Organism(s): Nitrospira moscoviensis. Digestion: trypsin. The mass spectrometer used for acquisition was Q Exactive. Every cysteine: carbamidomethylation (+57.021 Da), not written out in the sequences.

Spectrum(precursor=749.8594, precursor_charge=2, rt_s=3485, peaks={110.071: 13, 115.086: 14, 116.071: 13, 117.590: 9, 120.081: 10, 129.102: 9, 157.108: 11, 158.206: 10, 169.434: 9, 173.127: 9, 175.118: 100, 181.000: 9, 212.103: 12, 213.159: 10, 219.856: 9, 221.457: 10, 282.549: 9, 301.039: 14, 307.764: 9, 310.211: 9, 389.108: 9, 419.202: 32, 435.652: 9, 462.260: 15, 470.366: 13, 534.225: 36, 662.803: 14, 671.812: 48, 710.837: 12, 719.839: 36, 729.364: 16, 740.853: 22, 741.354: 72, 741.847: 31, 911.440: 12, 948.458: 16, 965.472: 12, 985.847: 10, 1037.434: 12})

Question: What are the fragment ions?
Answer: y1 at 175.118, y3 at 462.260, y10²⁺ at 671.812, b3 at 419.202, b4 at 534.225, b10²⁺ at 662.803, y1-H2O at 157.108, y7-NH3 at 948.458, precursor-H2O²⁺ at 740.853, precursor-NH3²⁺ at 741.354, F immonium at 120.081

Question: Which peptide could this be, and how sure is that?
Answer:
1) RFDDFLNEMRR [fairly high]